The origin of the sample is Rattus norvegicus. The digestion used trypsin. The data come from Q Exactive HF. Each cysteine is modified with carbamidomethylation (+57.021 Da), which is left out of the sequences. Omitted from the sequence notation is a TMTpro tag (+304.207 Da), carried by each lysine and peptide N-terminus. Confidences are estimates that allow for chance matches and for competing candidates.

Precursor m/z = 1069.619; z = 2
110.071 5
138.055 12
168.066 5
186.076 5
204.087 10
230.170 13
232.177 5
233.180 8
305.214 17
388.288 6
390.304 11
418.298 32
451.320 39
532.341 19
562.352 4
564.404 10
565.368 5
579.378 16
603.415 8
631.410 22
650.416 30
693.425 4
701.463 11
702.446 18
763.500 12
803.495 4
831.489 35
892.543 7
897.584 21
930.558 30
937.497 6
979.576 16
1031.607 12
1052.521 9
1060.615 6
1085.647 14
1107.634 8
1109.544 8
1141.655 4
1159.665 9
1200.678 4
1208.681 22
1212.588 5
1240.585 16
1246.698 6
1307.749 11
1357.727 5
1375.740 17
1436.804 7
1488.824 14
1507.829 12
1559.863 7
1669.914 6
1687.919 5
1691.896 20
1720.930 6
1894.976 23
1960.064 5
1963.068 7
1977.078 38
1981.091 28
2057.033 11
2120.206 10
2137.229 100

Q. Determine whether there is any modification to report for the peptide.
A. None.

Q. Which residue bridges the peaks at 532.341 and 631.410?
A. It works out to 99.069, which fits valine (V) (residue mass 99.068).

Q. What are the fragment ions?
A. 451.320 = y1 +K; 579.378 = y2 +Q; 650.416 = y3 +A; 763.500 = y4 +I; 892.543 = y5 +E; 979.576 = y6 +S; 1107.634 = y7 +Q; 1208.681 = y8 +T; 1307.749 = y9 +V; 1436.804 = y10 +E; 1507.829 = y11 +A; 1720.930 = y13 +NV; 418.298 = b1 +L; 532.341 = b2 +N; 631.410 = b3 +V; 702.446 = b4 +A; 831.489 = b5 +E; 930.558 = b6 +V; 1031.607 = b7 +T; 1159.665 = b8 +Q; 1246.698 = b9 +S; 1375.740 = b10 +E; 1488.824 = b11 +I; 1559.863 = b12 +A; 1687.919 = b13 +Q; 562.352 = y2-NH3; 1141.655 = b8-H2O; 1357.727 = b10-H2O; 1669.914 = b13-H2O; 390.304 = a1; 603.415 = a3; 803.495 = a5; 1060.615 = precursor-H2O(2+); 305.214 = whole tag

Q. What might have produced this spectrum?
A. LNVAEVTQSEIAQK
Confidence in the match: firm

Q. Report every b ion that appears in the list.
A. b1, b2, b3, b4, b5, b6, b7, b8, b9, b10, b11, b12 and b13.

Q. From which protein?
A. Alpha-parvin (Parva, Q9HB97), residues 141 to 154.

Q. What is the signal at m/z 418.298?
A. m/z 418.298 represents b1, namely the first residue (L), charge 1+.